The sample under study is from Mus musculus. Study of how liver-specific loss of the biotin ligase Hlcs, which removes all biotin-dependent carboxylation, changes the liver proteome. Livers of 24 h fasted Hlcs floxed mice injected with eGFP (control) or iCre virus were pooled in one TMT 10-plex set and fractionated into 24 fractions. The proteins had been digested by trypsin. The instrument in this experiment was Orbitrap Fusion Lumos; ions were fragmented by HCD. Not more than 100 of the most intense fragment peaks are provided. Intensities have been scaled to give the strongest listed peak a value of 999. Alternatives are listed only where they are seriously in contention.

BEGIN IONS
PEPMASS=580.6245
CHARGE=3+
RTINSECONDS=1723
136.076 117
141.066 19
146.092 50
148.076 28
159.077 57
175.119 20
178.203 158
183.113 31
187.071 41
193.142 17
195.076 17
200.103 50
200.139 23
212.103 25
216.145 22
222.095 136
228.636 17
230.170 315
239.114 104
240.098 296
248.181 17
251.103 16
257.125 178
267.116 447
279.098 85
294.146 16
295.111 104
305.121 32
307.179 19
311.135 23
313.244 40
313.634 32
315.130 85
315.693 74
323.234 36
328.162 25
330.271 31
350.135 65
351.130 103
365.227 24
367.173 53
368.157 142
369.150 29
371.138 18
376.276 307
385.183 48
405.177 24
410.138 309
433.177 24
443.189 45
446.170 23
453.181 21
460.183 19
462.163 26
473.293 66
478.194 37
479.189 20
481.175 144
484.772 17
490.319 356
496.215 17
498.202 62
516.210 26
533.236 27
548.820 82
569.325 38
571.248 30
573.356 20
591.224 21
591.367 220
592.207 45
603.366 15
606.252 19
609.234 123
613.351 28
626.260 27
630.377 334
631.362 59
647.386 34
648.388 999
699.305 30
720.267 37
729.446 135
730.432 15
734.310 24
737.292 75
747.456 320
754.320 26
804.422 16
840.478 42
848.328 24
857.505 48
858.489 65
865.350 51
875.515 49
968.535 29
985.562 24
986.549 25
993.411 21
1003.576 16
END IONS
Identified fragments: 648.388 = y4; 267.116 = a2; 490.319 = y2; 630.377 = y4-H2O; 747.456 = y5; 230.170 = whole tag; 410.138 = b3; 376.276 = y1; 591.367 = y3; 257.125 = internal QQ; 481.175 = b4; 729.446 = y5-H2O; 609.234 = b5; 136.076 = immonium Y; 295.111 = b2; 315.130 = internal DAQ; 279.098 = internal YD; 737.292 = b6; 315.693 = y4-H2O^2; 473.293 = y2-NH3; 858.489 = y6-NH3; 350.135 = internal YDA; 631.362 = y4-NH3; 159.077 = internal GT; 865.350 = b7; 200.103 = internal AQ; 875.515 = y6; 385.183 = internal QQQ; 857.505 = y6-H2O; 443.189 = internal DAQQ; 592.207 = b5-NH3; 187.071 = internal DA; 720.267 = b6-NH3; 478.194 = internal YDAQ; 328.162 = internal AQQ; 986.549 = y7-NH3; 365.227 = y5-H2O^2; 985.562 = y7-H2O; 848.328 = b7-NH3; 453.181 = a4; 993.411 = b8; 591.224 = b5-H2O; 573.356 = y3-H2O; 141.066 = internal GT-H2O; 251.103 = internal YD-CO; 1003.576 = y7; 730.432 = y5-NH3
Possible sequences: {"MYDAQQQQVGTNK[+229.1629]": "99%"}
Molecular formula: C70[13C]4H119N20[15N]O25S; Theoretical neutral mass: 1738.8511 Da; From protein: Prolow-density lipoprotein receptor-related protein 1 (Lrp1, Q91ZX7); Position in protein: 795-807; Organism: Mus musculus; Precursor neutral mass: 1738.852 Da; Order not shown by the fragments: M1-Y2